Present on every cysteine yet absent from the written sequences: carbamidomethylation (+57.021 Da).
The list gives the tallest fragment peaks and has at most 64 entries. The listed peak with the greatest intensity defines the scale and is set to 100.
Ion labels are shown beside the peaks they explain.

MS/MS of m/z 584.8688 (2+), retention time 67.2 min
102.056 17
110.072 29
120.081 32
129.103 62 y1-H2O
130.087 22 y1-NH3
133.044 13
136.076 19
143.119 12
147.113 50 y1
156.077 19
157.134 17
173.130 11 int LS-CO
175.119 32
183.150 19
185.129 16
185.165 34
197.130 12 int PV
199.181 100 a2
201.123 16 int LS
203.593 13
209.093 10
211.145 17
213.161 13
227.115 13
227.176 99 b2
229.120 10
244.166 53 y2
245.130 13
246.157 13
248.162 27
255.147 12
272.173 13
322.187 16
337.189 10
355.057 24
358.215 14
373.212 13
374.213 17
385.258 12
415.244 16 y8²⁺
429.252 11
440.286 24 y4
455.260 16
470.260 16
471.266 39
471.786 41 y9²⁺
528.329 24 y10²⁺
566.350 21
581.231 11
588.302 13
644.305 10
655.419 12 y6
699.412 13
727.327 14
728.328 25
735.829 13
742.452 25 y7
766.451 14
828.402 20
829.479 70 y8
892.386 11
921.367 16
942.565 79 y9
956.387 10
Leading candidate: ILLSSSKPVPK, probability 0.99
Monoisotopic mass: 1167.7227 Da; Mass error: +0.3 ppm; Matched intensity: 48%; Backbone bonds with an ion: 8 of 10; Organism: Homo sapiens; Residues whose order the peaks leave open: S6-K7, P8-V9

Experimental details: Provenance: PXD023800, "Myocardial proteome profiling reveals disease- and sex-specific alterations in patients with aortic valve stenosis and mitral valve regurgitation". organism=Homo sapiens. Conditions of this sample: run type: pooled QC; method: Q Exactive HF-X, label-free data-dependent acquisition, unfractionated. Proteolysis was carried out with trypsin. The fragments were produced by HCD.